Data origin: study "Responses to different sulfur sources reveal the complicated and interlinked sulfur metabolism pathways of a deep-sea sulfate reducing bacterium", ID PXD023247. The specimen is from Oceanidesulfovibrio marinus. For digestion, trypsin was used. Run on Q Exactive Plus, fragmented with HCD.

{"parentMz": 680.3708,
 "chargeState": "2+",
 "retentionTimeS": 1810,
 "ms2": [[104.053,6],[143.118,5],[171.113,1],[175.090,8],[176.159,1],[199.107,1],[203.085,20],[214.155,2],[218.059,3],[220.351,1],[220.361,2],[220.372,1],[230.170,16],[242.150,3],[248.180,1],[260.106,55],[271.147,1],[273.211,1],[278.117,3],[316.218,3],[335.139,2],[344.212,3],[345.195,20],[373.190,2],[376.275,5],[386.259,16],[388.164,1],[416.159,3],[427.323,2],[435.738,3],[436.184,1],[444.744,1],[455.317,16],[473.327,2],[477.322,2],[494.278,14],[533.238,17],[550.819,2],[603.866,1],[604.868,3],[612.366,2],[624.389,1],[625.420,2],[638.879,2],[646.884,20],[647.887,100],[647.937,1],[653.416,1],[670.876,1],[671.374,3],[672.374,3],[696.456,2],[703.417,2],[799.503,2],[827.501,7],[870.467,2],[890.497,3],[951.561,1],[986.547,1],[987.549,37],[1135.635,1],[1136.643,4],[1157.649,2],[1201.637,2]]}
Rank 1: MAGLPK(tmt)PTGC(cam)V
P(correct): 99%
Next best: none in contention
Chemical formula: C56[13C]4H103N14[15N]O16S2 | Monoisotopic mass: 1358.7253 Da | Precursor mass error: +1.3 ppm | Explained intensity: 50% | Bond coverage: 8 of 10 | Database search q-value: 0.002 | Protein match: Sulfite reductase (tusE, A0A6P1ZFL0) | Observed mass: 1358.727 Da | Order taken from the database: M1-A2, C10-V11
Peak identities: imm(M) 104.053; a(2)+ 175.090; b(2)+ 203.085; intact tag 230.170; internal AGL 242.150; b(3)+ 260.106; y(2)+ 278.117; y(3)+ 335.139; a(4)+ 345.195; b(4)+ 373.190; internal PTGC(cam) 416.159; y(4)+ 436.184; y(7)++ 494.278; y(5)+ 533.238; y(8)++ 550.819; internal GLPK(tmt) 625.420; internal PK(tmt)PT 653.416; a(6)+ 799.503; b(6)+ 827.501; internal PK(tmt)PTGC(cam) 870.467; y(6)+ 890.497; y(7)+ 987.549; y(9)+ 1157.649